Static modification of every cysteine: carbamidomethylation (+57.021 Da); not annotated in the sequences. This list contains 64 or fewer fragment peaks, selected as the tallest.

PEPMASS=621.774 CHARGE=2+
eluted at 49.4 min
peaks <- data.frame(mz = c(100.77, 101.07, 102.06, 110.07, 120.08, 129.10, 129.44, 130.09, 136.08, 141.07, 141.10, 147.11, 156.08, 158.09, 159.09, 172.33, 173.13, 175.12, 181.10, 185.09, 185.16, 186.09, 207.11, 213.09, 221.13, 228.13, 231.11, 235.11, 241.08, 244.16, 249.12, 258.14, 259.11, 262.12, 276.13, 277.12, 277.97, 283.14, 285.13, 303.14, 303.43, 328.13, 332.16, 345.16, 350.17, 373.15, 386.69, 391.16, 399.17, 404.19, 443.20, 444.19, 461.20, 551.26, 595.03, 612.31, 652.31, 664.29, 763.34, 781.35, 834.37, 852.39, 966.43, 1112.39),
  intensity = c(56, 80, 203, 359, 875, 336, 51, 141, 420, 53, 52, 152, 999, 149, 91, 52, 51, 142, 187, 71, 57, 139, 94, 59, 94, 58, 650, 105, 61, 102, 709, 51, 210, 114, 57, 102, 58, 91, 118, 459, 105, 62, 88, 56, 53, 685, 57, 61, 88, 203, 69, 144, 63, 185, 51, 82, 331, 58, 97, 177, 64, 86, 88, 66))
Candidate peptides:
- EFNAETFTFH [0.99]
Modifications: none
Elemental formula: C58H75N13O18
Monoisotopic mass: 1241.5353 Da
Share of listed intensity explained: 61%
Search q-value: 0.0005
Source protein: Albumin (ALB, P02768)
Residues: 525-534
Taxon: Homo sapiens
Specificity: one end was not made by the enzyme
Order not shown by the fragments: E1-F2
Fragment annotation: 102.06 is a1 | 110.07 is Imm-H | 120.08 is Imm-F | 156.08 is y1 | 158.09 is int(NA-CO) | 186.09 is int(NA) | 249.12 is a2 | 259.11 is b2-H2O | 262.12 is int(FN) | 277.12 is b2 | 285.13 is y2-H2O | 303.14 is y2 | 332.16 is int(TFT-H2O) | 350.17 is int(TFT) | 373.15 is b3-H2O | 391.16 is b3 | 404.19 is y3 | 444.19 is b4-H2O | 551.26 is y4 | 652.31 is y5 | 763.34 is y6-H2O | 781.35 is y6 | 834.37 is y7-H2O | 852.39 is y7 | 966.43 is y8

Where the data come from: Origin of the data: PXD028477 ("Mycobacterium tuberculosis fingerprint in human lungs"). Species in the dataset: Homo sapiens and Mycobacterium tuberculosis H37Rv. Sample conditions: material: exhaled breath condensate; extract: total protein, trypsin digest. The peptides come from proteins digested with trypsin. Which instrument? Q Exactive HF-X.